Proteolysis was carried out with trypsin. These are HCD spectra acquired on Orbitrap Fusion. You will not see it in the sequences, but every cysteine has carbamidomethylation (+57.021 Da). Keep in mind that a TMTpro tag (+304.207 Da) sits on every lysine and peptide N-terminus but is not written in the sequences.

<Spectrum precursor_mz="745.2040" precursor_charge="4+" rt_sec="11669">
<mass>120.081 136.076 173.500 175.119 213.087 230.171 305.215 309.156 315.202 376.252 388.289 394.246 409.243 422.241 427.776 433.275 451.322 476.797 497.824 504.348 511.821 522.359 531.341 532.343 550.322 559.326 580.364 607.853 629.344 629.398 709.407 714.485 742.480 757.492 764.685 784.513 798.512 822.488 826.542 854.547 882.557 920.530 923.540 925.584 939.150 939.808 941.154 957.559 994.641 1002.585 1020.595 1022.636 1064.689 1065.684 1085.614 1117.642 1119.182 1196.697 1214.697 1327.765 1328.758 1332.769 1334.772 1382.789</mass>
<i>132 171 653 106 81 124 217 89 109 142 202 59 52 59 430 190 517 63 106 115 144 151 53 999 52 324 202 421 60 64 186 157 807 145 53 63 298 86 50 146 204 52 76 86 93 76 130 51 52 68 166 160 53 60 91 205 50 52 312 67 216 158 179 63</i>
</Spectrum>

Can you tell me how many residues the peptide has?
It contains 20 residues.

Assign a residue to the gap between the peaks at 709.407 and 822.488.
The gap comes to 113.081. The residue that fits is leucine or isoleucine (L/I), residue mass 113.084.

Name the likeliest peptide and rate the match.
AGVPLPPNLKPAPPPTIEEK
Estimated probability: 99%

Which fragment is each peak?
  305.215 tag ion
  309.156 int PPN
  376.252 b1
  409.243 int PPTI
  422.241 int LPPN
  433.275 b2
  451.322 y1
  504.348 a3
  532.343 b3
  550.322 y7-H2O++
  559.326 y7++
  580.364 y2
  607.853 y8++
  629.398 b4
  709.407 y3
  714.485 a5
  742.480 b5
  757.492 int PNLK
  798.512 b10++
  822.488 y4
  854.547 int PPNLK
  882.557 b12++
  923.540 y5
  925.584 int PNLKPA
  1002.585 y6-H2O
  1020.595 y6
  1117.642 y7
  1196.697 y8-H2O
  1214.697 y8
  1382.789 y10